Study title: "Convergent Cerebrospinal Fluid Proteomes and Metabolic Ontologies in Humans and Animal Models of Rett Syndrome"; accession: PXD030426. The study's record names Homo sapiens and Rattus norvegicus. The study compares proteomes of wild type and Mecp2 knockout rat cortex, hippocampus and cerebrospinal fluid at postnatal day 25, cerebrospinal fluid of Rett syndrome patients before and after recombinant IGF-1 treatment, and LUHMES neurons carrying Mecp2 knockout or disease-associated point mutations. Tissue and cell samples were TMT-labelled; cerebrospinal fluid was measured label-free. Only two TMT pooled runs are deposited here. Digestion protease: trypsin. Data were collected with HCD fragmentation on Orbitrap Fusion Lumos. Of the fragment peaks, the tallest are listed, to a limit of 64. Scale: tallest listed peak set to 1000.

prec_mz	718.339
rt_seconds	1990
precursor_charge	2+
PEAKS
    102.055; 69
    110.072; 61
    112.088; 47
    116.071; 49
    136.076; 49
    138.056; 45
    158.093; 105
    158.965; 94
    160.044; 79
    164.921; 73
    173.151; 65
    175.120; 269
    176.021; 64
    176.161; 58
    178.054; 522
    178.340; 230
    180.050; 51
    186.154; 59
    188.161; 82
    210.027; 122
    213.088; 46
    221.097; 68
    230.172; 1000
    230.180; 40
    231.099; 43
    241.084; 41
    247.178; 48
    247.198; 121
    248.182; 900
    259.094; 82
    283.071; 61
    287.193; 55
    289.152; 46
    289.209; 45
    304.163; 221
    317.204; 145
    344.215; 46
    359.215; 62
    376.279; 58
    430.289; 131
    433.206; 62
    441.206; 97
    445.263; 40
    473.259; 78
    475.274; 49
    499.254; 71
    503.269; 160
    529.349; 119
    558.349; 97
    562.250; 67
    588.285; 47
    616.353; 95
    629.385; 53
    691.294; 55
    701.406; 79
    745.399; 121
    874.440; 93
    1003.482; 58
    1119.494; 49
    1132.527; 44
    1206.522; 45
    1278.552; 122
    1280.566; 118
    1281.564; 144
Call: (tmt)-SGELEQ(deam)EEER
Reliability: 99%
Mods: a TMT 6/10/11-plex tag on the N-terminus and deamidation on Q6
Monoisotopic mass: 1434.6677 Da
Share of listed intensity explained: 37%
From protein: Chromogranin-A (CHGA, P10645)
Neutral mass: 1434.663 Da
Stretches of unproven order: G2-E3
Annotated peaks: 175.12 y1, 304.16 y2, 433.21 y3, 562.25 y4, 691.29 y5, 1119.49 y9, 317.20 b1, 503.27 b3, 616.35 b4, 745.40 b5, 874.44 b6, 1003.48 b7, 1132.53 b8, 158.09 y1-NH3, 289.21 a1, 475.27 a3, 102.06 Imm-E, 112.09 Imm-R-NH3, 230.17 whole tag